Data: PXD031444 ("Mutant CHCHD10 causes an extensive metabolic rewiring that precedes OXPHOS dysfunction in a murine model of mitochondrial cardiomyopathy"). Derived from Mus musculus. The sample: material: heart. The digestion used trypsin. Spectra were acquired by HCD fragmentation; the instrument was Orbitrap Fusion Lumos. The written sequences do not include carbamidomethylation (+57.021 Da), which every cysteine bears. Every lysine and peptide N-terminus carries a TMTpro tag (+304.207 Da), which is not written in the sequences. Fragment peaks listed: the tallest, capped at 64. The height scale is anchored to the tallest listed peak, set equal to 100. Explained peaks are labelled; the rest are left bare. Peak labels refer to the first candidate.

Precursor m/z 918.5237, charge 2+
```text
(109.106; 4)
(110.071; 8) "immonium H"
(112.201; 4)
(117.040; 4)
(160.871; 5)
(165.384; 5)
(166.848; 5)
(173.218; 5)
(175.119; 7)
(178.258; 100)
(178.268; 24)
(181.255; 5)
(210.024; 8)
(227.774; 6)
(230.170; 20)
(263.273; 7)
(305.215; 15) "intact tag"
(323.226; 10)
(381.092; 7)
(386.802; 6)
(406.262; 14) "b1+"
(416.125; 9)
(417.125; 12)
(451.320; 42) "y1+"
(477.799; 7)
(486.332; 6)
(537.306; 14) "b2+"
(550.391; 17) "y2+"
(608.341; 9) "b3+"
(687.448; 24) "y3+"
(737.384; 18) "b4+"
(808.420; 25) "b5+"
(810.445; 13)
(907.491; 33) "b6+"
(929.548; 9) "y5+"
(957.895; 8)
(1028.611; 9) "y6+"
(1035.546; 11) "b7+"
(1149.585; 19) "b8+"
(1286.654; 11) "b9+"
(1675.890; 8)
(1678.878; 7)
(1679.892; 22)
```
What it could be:
  TMAEAVQNHVK	high, 99%
Modifications: only the fixed ones
Explained intensity: 46%
Bond coverage: 10 of 10
Protein match: Thioredoxin reductase 2, mitochondrial (Txnrd2, Q9JLT4)
Location: 127-137
Protein's organism: Mus musculus
Stretches of unproven order: none